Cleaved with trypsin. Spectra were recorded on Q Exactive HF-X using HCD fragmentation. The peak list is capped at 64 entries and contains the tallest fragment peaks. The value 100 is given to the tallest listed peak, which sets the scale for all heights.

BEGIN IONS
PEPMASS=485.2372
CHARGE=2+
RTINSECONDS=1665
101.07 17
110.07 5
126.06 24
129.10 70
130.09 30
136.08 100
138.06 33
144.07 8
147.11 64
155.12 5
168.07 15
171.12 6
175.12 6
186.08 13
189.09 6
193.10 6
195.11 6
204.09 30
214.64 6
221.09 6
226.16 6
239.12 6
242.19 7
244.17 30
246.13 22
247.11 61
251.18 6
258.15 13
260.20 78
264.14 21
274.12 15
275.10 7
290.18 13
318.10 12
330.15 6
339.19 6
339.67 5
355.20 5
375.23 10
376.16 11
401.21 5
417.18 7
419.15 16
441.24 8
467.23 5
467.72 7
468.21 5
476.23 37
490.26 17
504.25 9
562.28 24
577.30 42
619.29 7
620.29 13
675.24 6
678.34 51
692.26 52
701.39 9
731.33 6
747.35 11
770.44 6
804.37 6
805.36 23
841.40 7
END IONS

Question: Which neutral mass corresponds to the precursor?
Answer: 968.460 Da, i.e. (m/z − 1.00728) × 2.

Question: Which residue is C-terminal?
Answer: The residue is lysine (K).

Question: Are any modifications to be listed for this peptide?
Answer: The answer is no.

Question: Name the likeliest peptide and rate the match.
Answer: QYTSDDIK (99%)

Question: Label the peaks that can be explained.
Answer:
101.07: a1
129.10: y1-18
130.09: y1-17
136.08: immonium Y
147.11: y1
189.09: internal-TS
242.19: y2-18
260.20: y2
264.14: a2
274.12: b2-18
275.10: b2-17
318.10: internal-SDD
339.67: y6^2
375.23: y3
376.16: b3-17
419.15: internal-TSDD
476.23: prec-18^2
490.26: y4
678.34: y6
692.26: b6-18
841.40: y7

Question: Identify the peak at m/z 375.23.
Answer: Peak at m/z 375.23, assigned y3: the last 3 residues (DIK), charge 1+.

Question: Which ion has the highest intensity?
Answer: For m/z 136.08, the assignment is immonium Y: the immonium ion of tyrosine.

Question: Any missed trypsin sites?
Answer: Count: 0.

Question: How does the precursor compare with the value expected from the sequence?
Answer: Referenced to the computed m/z of 485.2298, the error is +15.2 ppm.